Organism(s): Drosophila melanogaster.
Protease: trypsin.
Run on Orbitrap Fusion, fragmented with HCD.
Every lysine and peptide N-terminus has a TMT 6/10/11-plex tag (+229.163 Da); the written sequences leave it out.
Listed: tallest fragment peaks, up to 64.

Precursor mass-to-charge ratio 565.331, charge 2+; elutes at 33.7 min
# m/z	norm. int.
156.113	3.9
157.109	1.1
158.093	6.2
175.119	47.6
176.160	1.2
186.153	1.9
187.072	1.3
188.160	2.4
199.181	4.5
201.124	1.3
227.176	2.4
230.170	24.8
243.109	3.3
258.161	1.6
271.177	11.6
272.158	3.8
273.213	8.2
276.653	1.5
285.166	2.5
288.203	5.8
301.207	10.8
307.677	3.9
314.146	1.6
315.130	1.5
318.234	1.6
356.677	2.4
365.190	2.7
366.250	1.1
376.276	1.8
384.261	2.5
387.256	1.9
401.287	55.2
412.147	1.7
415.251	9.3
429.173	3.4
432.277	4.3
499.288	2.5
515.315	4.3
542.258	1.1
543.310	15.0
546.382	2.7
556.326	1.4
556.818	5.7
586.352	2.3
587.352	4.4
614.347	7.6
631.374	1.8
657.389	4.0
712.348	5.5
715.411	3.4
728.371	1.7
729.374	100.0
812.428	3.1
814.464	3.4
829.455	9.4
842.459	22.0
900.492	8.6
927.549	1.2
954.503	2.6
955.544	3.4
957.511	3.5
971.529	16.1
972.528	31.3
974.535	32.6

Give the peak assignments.
175.119 = y1 +R, 288.203 = y2 +I, 401.287 = y3 +I, 587.352 = y5 +AD, 715.411 = y6 +Q, 829.455 = y7 +N, 301.207 = b1 +A, 415.251 = b2 +N, 543.310 = b3 +Q, 614.347 = b4 +A, 729.374 = b5 +D, 842.459 = b6 +I, 955.544 = b7 +I, 157.109 = y1-H2O, 158.093 = y1-NH3, 271.177 = y2-NH3, 384.261 = y3-NH3, 499.288 = y4-NH3, 812.428 = y7-NH3, 712.348 = b5-NH3, 273.213 = a1, 387.256 = a2, 515.315 = a3, 586.352 = a4, 814.464 = a6, 927.549 = a7, 556.326 = prec-H2O++, 556.818 = prec-NH3++, 187.072 = int. AD, 199.181 = int. II-CO, 227.176 = int. II, 243.109 = int. NQ, 314.146 = int. NQA, 315.130 = int. QAD, 429.173 = int. NQAD, 230.170 = whole tag

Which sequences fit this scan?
{"ANQADIIR": "99%"}

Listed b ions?
b1, b2, b3, b4, b5, b6 and b7.

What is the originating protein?
Ankyrin (Ank, Q24241), residues 475 to 482.

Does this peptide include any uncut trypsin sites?
No site was missed.